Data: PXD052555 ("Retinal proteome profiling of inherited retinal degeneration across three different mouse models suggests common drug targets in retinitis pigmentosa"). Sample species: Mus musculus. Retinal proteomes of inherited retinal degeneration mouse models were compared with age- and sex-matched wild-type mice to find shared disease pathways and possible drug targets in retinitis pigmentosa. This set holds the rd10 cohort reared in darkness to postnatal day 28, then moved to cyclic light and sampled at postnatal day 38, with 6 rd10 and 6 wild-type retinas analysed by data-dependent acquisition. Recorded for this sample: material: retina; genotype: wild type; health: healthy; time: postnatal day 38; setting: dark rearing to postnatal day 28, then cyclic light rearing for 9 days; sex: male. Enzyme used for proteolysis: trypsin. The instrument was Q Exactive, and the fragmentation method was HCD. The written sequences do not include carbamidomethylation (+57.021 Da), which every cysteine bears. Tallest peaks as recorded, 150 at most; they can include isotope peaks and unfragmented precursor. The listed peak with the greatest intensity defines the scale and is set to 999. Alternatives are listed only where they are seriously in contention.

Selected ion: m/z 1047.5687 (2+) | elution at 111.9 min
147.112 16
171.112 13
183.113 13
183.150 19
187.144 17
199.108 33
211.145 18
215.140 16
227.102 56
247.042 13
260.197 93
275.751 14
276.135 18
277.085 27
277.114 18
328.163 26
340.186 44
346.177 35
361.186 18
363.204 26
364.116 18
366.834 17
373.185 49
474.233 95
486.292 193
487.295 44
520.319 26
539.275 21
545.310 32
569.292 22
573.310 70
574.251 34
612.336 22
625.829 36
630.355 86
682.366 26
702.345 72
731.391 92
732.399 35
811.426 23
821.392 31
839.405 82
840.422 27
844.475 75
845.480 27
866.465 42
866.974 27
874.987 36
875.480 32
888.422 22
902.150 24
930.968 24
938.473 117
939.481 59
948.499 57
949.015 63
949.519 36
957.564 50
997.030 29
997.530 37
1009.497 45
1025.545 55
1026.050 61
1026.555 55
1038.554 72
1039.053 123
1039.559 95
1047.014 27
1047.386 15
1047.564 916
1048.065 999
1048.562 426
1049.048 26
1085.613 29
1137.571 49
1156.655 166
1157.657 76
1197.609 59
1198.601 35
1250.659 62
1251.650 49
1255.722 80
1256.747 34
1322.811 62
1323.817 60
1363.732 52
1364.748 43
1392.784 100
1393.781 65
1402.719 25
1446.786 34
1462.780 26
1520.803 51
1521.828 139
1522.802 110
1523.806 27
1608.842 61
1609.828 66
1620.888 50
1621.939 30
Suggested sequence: TPFQVEHVAQLLTGSPELK
Reliability: 0.99
Monoisotopic mass: 2093.1157 Da; Explained intensity: 79%; Backbone bonds with an ion: 17 of 18; Observed mass: 2093.123 Da; Residues the ladder does not order: P16-E17
Ions assigned: 147.11 y1, 171.11 a2, 187.14 internal LT-CO, 199.11 b2, 215.14 internal LT, 227.10 internal PE, 260.20 y2, 276.14 internal FQ, 328.16 b3-H2O, 340.19 internal PEL, 346.18 b3, 373.19 internal PFQ, 474.23 b4, 486.29 y4, 487.30 y4 M+1, 545.31 a5, 569.29 b10(2+), 573.31 b5, 612.34 y6-H2O, 625.83 b11(2+), 630.36 y6, 682.37 b12(2+), 702.35 b6, 731.39 y7, 732.40 y7 M+1, 821.39 b7-H2O, 839.41 b7, 844.48 y8, 845.48 y8 M+1, 866.47 y16-NH3(2+), 866.97 y16-NH3(2+) M+1, 874.99 y16(2+), 938.47 b8, 939.48 b8 M+1, 948.50 y17(2+), 957.56 y9, 997.03 y18(2+), 997.53 y18(2+) M+1, 1009.50 b9, 1038.55 precursor-H2O(2+), 1039.05 precursor-NH3(2+), 1039.56 precursor-NH3(2+) M+1, 1047.56 precursor(2+), 1048.07 precursor(2+) M+1, 1048.56 precursor(2+) M+2, 1085.61 y10, 1137.57 b10, 1156.66 y11, 1157.66 y11 M+1, 1250.66 b11, 1255.72 y12, 1363.73 b12, 1392.78 y13, 1393.78 y13 M+1, 1446.79 b13-H2O, 1521.83 b14, 1608.84 b15, 1620.89 y15